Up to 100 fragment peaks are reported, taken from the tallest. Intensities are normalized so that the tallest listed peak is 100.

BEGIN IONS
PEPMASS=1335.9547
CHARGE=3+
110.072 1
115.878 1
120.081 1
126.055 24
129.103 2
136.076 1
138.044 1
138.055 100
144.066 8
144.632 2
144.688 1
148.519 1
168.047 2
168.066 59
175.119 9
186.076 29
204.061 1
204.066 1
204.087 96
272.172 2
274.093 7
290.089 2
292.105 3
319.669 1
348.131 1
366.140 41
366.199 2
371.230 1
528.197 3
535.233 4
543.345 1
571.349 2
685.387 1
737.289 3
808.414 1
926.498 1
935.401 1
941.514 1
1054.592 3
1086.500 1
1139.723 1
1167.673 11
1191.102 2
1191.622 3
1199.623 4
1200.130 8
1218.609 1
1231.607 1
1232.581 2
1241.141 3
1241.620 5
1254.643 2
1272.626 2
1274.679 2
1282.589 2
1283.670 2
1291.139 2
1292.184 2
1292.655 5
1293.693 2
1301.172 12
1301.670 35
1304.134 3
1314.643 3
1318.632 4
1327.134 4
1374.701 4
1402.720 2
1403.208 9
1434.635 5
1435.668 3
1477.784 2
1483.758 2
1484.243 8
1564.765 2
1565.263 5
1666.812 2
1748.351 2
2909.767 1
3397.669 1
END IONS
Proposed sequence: KIESINQQLLPLGNISDNMDR plus an N-glycan near 1607 Da; its composition is open, taking the precursor as the M+1 isotope peak (confidence 90%)
Ion assignments:
| m/z | ion |
|---|---|
| 138.055 | oxonium HexNAc fragment |
| 144.066 | oxonium HexNAc fragment |
| 168.066 | oxonium HexNAc-2H2O |
| 175.119 | y1+ |
| 186.076 | oxonium HexNAc-H2O |
| 204.087 | oxonium HexNAc |
| 366.140 | oxonium HexHexNAc |
| 371.230 | b3+ |
| 528.197 | oxonium Hex2HexNAc |
| 535.233 | y4+ |
| 571.349 | b5+ |
| 685.387 | b6+ |
| 737.289 | y6+ |
| 941.514 | b8+ |
| 1054.592 | b9+ |
| 1167.673 | b10+ |
| 1199.623 | Y0++ |
| 1200.130 | Y0++ M+1 |
| 1301.172 | Y1++ |
| 1301.670 | Y1++ M+1 |
| 1402.720 | Y2++ |
| 1564.765 | Y4++ |
| 1565.263 | Y4++ M+1 |

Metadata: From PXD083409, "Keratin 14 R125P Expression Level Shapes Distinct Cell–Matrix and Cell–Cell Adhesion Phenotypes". Organism(s): Homo sapiens. Digestion: trypsin. Instrument used: Q Exactive HF.